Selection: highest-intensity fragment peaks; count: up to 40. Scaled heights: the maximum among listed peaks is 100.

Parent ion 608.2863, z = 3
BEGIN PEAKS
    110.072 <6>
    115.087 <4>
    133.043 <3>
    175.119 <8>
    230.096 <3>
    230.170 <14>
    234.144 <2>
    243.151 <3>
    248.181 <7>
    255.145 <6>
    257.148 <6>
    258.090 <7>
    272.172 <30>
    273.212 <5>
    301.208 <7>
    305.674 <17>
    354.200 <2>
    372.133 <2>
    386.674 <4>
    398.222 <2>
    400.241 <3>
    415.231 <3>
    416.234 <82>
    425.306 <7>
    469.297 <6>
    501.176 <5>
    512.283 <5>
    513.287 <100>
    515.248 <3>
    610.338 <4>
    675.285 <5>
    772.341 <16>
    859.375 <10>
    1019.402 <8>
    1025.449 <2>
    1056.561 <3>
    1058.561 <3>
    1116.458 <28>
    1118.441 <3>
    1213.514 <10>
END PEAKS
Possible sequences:
* [TMT6plex]-ADPPPPC[Carbamidomethyl]SPC[Carbamidomethyl]NEPR | 99%
Modified residues: a TMT 6/10/11-plex tag on the N-terminus, carbamidomethylation on C7 and carbamidomethylation on C10 | Precursor mass error: +1.6 ppm | Backbone bonds with an ion: 11 of 13 | Precursor neutral mass: 1821.837 Da | Order taken from the database: C10-E12
Assigned peaks:
BEGIN PEAKS
    110.072 <6> [none]
    115.087 <4> [none]
    133.043 <3> [immonium C(cam)]
    175.119 <8> [y1]
    230.096 <3> [int PC[Carbamidomethyl]-CO]
    230.170 <14> [whole tag]
    234.144 <2> [none]
    243.151 <3> [none]
    248.181 <7> [none]
    255.145 <6> [y2-NH3]
    257.148 <6> [none]
    258.090 <7> [int PC[Carbamidomethyl]]
    272.172 <30> [y2]
    273.212 <5> [a1]
    301.208 <7> [b1]
    305.674 <17> [none]
    354.200 <2> [none]
    372.133 <2> [int PC[Carbamidomethyl]N]
    386.674 <4> [y6(2+)]
    398.222 <2> [b2-H2O]
    400.241 <3> [none]
    415.231 <3> [none]
    416.234 <82> [b2]
    425.306 <7> [none]
    469.297 <6> [none]
    501.176 <5> [int PC[Carbamidomethyl]NE]
    512.283 <5> [none]
    513.287 <100> [b3]
    515.248 <3> [none]
    610.338 <4> [b4]
    675.285 <5> [y5]
    772.341 <16> [y6]
    859.375 <10> [y7]
    1019.402 <8> [y8]
    1025.449 <2> [none]
    1056.561 <3> [none]
    1058.561 <3> [none]
    1116.458 <28> [y9]
    1118.441 <3> [none]
    1213.514 <10> [y10]
END PEAKS

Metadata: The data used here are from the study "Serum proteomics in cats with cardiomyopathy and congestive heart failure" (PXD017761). The biological source of the sample is Felis catus. The sample: material: serum. Cleaved with trypsin. Instrument = Q Exactive.